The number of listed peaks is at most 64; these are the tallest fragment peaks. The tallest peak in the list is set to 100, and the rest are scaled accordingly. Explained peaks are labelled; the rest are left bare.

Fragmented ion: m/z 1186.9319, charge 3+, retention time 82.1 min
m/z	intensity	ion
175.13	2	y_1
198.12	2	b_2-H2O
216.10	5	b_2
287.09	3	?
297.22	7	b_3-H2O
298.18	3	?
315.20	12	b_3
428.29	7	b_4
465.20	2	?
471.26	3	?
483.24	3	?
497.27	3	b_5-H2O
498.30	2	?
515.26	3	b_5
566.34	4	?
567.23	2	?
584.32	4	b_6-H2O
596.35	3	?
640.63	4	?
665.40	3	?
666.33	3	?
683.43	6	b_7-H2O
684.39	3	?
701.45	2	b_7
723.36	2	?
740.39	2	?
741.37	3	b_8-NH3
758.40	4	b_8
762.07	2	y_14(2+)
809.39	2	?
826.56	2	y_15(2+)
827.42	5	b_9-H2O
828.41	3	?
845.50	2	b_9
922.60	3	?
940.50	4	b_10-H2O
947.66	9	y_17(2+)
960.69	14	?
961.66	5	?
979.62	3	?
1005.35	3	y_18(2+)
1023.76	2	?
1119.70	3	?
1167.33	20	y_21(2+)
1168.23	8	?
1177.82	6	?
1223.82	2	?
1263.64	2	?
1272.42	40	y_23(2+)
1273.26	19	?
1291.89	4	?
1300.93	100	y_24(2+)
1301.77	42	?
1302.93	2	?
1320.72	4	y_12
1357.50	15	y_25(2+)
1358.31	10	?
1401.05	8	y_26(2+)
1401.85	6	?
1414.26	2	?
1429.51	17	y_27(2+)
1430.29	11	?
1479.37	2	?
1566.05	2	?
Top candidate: NTVLSSVGSIGPLPN(deam)LDLEESDRPNSTITTSSTR
Estimated probability: 55%
Not ruled out: NTVLSSVGSIGPLPNLDLEESDRPN(deam)STITTSSTR (confidence 15%); another sequence or form (confidence 30%)
Neutral mass: 3557.774 Da

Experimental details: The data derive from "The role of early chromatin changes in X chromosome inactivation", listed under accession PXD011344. Taxonomy: Mus musculus. The sample: strain: TX1072 female embryonic stem cell line or derived clone; material: embryonic stem cell nuclear extract; extract: anti-FLAG immunoprecipitation, on-bead digest. The sample was digested using trypsin. The fragmentation method was HCD, and the measurements were made on Orbitrap Fusion. Fragment masses are of low resolution, good to about 0.5 m/z.